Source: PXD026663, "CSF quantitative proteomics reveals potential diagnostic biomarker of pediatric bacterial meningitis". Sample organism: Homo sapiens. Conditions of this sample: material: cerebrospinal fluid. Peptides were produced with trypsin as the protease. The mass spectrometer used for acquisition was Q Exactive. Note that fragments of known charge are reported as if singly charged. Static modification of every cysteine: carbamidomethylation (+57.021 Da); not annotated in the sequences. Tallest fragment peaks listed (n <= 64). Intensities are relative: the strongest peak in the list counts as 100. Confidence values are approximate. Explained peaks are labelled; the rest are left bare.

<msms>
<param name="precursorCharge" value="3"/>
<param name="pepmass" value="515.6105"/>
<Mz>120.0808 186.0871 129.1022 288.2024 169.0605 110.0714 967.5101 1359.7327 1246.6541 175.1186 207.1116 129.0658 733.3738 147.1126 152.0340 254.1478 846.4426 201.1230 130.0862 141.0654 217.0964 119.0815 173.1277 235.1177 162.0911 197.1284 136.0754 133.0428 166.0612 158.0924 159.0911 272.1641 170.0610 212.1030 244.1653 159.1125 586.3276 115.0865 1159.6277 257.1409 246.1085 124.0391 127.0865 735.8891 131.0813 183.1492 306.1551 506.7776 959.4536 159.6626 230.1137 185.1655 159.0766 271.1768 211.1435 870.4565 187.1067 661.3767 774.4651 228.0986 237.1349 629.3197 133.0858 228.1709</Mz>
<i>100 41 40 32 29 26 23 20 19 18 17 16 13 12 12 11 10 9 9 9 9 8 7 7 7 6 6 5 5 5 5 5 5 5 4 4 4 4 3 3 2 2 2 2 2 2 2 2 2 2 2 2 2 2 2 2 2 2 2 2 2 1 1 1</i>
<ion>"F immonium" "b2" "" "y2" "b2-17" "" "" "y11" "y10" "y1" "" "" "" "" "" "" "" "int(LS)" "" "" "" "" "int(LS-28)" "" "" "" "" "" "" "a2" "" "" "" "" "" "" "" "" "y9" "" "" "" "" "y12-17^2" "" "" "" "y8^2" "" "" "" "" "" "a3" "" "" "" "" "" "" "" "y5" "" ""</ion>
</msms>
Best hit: GQLSFNLRDPELR (99%)
Modified residues: none
Formula: C67H109N21O21
Calculated mass: 1543.8107 Da
Cleavages seen: 7 of 12
Protein match: Neural cell adhesion molecule L1 (L1CAM, P32004)
Location: 964-976
Taxon: Homo sapiens
Neutral mass: 1543.810 Da
Order not fixed by the main ion series: G1-Q2, N6-R8, D9-E11